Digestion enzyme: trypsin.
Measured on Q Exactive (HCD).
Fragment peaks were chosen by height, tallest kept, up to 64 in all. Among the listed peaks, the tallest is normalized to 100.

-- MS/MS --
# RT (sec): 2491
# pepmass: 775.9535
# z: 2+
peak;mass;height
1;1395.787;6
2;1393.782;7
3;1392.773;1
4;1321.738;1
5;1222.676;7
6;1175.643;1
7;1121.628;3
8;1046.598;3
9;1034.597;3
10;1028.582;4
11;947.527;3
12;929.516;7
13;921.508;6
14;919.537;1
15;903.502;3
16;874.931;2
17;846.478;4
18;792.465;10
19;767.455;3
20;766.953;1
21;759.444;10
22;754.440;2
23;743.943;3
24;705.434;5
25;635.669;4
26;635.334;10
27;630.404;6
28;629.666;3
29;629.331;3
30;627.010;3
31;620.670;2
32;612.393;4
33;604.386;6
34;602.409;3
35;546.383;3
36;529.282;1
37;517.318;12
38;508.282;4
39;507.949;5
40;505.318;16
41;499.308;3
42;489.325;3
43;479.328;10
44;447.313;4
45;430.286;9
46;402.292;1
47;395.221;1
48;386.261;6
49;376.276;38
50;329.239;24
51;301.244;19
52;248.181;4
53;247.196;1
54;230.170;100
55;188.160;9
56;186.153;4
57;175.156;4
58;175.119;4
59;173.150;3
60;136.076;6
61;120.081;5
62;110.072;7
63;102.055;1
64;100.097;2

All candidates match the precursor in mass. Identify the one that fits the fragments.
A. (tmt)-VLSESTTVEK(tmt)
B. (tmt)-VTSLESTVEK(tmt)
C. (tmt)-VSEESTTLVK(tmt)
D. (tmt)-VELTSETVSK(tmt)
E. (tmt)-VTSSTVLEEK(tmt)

The peptide is (tmt)-VTSLESTVEK(tmt) (B). Count the b and y ions that match: 10 for A, 18 for B, 4 for C, 6 for D and 10 for E.

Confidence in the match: 99%
Peak annotations: 376.276 y1, 505.318 y2, 604.386 y3, 705.434 y4, 792.465 y5, 921.508 y6, 1034.597 y7, 1121.628 y8, 1222.676 y9, 329.239 b1, 430.286 b2, 517.318 b3, 630.404 b4, 759.444 b5, 846.478 b6, 947.527 b7, 1046.598 b8, 1175.643 b9, 903.502 y6-H2O, 499.308 b3-H2O, 612.393 b4-H2O, 929.516 b7-H2O, 1028.582 b8-H2O, 301.244 a1, 402.292 a2, 489.325 a3, 602.409 a4, 766.953 precursor-H2O++, 102.055 imm. E, 230.170 tag ion, 767.455 precursor-H2O++ isotope